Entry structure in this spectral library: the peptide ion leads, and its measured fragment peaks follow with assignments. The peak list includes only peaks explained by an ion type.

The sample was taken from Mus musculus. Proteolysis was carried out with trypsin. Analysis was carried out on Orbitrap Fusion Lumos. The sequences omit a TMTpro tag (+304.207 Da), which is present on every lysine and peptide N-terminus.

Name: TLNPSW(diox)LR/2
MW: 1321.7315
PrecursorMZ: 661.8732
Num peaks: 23
158.092 8 y1-NH3
175.118 46 y1
271.176 7 y2-NH3
288.202 9 y2
305.214 11 cleaved tag
385.149 8 internal-PSW(diox)-H2O
403.160 14 internal-PSW(diox)
406.261 33 b1
489.244 100 y3-NH3
491.350 6 a2
516.244 8 internal-PSW(diox)L
519.345 21 b2
605.392 7 a3
633.387 85 b3
673.328 27 y5-NH3
690.355 39 y5
787.371 14 y6-NH3
799.462 5 b5-H2O
804.397 17 y6
817.472 13 b5
917.481 28 y7
1017.530 5 b6-H2O
1035.538 19 b6
Estimated confidence: 90%

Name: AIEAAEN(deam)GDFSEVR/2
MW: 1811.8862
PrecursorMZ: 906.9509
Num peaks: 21
120.081 5 imm. F
158.092 5 y1-NH3
175.118 22 y1
274.187 24 y2
305.214 27 cleaved tag
348.256 8 a1
376.251 30 b1
489.335 12 b2
618.378 14 b3
637.329 50 y5
689.415 12 b4
760.452 10 b5
791.361 5 y7-H2O
809.376 100 y7
889.492 12 b6
924.403 24 y8
1004.520 10 b7
1124.482 6 y10
1195.519 9 y11
1324.564 7 y12
1437.646 8 y13
Estimated confidence: 99%